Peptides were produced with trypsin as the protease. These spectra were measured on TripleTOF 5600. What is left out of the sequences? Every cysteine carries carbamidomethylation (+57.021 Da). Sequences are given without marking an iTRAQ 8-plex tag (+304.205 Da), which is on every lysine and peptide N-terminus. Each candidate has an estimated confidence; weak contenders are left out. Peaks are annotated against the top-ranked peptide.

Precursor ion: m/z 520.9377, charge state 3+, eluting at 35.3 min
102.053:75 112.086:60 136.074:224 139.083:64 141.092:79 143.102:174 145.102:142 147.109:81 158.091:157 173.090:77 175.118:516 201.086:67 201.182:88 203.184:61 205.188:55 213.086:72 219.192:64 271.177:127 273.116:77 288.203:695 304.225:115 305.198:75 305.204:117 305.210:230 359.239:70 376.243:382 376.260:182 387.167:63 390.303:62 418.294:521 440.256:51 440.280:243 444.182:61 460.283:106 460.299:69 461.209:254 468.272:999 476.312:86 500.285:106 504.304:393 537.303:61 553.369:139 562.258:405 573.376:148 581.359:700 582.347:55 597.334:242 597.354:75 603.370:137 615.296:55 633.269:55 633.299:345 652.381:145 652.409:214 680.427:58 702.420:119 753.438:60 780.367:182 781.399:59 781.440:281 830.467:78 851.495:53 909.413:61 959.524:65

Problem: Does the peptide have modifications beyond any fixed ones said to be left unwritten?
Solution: No, none to report.

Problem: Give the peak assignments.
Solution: {"y1 +R": 175.118, "y4 +GND": 461.209, "y5 +T": 562.258, "y6 +A": 633.299, "y7 +F": 780.367, "y8 +E": 909.413, "b1 +Y": 468.272, "b2 +L": 581.359, "b3 +A": 652.409, "b4 +E": 781.440, "y1-NH3": 158.091, "y2-NH3": 273.116, "y3-NH3": 387.167, "y4-NH3": 444.182, "y6-H2O": 615.296, "a1": 440.280, "a2": 553.369, "AE internal": 201.086, "immonium R-NH3": 112.086, "immonium Y": 136.074, "intact tag": 305.210}

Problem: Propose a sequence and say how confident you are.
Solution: YLAEFATGNDR
Confidence in the match: almost certain, 99%

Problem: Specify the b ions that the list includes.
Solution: b1, b2, b3 and b4.

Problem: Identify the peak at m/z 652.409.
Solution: The ion b3 accounts for m/z 652.409: the first 3 residues (YLA), charge 1+.

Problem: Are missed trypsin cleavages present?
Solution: Zero.

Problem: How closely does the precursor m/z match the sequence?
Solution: Expected m/z 520.9368; deviation +1.7 ppm.